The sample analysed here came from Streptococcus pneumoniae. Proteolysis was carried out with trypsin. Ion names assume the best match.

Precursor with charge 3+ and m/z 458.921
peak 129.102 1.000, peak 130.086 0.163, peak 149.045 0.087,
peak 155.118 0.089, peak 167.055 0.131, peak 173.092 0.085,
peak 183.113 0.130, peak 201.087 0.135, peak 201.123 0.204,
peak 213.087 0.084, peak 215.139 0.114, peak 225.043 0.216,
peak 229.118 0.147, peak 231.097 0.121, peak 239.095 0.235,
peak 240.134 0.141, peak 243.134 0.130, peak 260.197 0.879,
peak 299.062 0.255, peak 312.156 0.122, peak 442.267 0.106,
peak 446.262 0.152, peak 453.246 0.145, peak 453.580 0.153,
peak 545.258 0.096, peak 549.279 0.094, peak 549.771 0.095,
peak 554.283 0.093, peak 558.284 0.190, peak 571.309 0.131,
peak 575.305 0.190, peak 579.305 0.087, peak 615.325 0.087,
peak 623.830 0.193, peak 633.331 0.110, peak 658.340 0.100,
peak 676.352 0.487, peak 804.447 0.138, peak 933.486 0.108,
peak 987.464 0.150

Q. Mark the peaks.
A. 260.197: y2, 446.262: y4, 575.305: y5, 676.352: y6, 804.447: y7, 933.486: y8, 623.830: y11^2, 442.267: b4, 571.309: b5, 558.284: b10^2, 129.102: y1-H2O, 130.086: y1-NH3, 658.340: y6-H2O, 579.305: y10-H2O^2, 183.113: b2-NH3, 312.156: b3-NH3, 554.283: b5-NH3, 549.279: b10-H2O^2, 549.771: b10-NH3^2, 453.246: precursor-NH3^3, 173.092: internal-AE-CO, 201.087: internal-AE, 201.123: internal-DL-CO, 213.087: internal-TE-H2O, 215.139: internal-EL-CO, 229.118: internal-DL, 231.097: internal-TE, 243.134: internal-EL, 453.580: precursor-NH3^3 M+1

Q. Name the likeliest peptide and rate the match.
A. KAELEKTEADLK
Estimated probability: 0.99

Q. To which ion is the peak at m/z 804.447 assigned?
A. Assignment for m/z 804.447: y7, i.e. the last 7 residues (KTEADLK), charge 1+.

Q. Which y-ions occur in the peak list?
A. y2, y4, y5, y6, y7, y8 and y11.